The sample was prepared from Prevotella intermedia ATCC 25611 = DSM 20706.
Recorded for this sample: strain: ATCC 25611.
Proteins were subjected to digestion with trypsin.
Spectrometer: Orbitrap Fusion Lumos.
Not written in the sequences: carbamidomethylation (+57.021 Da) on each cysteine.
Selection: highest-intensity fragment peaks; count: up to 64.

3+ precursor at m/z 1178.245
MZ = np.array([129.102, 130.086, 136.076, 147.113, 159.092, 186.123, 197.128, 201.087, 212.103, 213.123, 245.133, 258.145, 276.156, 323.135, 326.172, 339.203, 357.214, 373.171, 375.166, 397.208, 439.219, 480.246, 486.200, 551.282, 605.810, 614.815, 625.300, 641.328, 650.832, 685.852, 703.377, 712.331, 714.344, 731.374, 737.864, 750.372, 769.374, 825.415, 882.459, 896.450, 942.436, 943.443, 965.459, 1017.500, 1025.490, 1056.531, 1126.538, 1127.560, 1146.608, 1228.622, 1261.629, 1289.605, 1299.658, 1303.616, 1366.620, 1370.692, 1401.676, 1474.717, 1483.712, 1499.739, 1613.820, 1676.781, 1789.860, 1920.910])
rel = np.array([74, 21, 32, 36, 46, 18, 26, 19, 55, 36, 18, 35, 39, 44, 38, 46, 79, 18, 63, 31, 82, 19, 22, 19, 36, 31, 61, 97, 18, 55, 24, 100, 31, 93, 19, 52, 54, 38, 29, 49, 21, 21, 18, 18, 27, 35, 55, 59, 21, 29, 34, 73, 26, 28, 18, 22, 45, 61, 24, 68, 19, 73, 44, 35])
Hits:
#1 KVEPNYPVEATAAEIMLSDGKYTEALSWYEK	0.99
Elemental formula: C160H242N36O52S
Calculated mass: 3531.7120 Da
Fragment matches: y1-18 (129.102) | y1-17 (130.086) | immonium Y (136.076) | y1 (147.113) | immonium W (159.092) | internal GK (186.123) | internal PV (197.128) | internal EA (201.087) | internal PN (212.103) | internal IM (245.133) | y2-18 (258.145) | y2 (276.156) | internal VEP (326.172) | b3-18 (339.203) | b3 (357.214) | internal EATA (373.171) | internal PNY (375.166) | internal PVEA (397.208) | y3 (439.219) | b5-17 (551.282) | b11-18^2 (605.810) | b11^2 (614.815) | y4 (625.300) | b12-18^2 (641.328) | b13^2 (685.852) | a6 (703.377) | y5 (712.331) | b6-17 (714.344) | b6 (731.374) | y12^2 (737.864) | b14^2 (750.372) | y6 (825.415) | y7 (896.450) | y17^2 (1017.500) | y8 (1025.490) | b9 (1056.531) | y9 (1126.538) | b11 (1228.622) | y10 (1289.605) | b12 (1299.658) | y23^2 (1303.616) | b13 (1370.692) | y25^2 (1401.676) | y12 (1474.717) | b14 (1499.739) | y14 (1676.781) | y15 (1789.860) | y16 (1920.910)